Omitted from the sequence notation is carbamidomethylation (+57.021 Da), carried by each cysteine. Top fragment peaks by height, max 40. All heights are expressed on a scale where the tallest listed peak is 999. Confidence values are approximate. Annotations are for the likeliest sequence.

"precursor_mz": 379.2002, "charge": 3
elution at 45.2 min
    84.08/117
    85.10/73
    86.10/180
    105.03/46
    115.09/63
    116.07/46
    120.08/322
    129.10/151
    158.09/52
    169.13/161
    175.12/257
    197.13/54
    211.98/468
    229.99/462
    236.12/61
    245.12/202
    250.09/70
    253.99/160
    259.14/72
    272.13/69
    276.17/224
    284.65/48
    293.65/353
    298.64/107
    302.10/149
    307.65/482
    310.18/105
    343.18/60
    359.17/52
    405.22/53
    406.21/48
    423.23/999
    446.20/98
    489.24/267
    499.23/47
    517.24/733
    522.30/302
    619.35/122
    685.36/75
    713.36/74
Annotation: y1 175.12 | y2 276.17 | y3 423.23 | y4 522.30 | y5 619.35 | y5++ 310.18 | b3 359.17 | b4 446.20 | b5 517.24 | b6++ 307.65 | b7 713.36 | y1-NH3 158.09 | y2-NH3 259.14 | y3-H2O 405.22 | y3-NH3 406.21 | b5-H2O 499.23 | b6-H2O++ 298.64 | a5 489.24 | a7 685.36 | internal PV-CO 169.13 | internal PV 197.13 | imm(F) 120.08
Likeliest peptide: SDRSAPVFTR
Reliability: 0.99
Other candidates: none in contention
Elemental formula: C48H78N16O16 | Intensity explained: 63% | Backbone bonds with an ion: 7 of 9 | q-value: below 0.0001 | Observed mass: 1134.579 Da

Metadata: Species listed for the study: Homo sapiens and Mus musculus. The protease here was trypsin. Run on Q Exactive.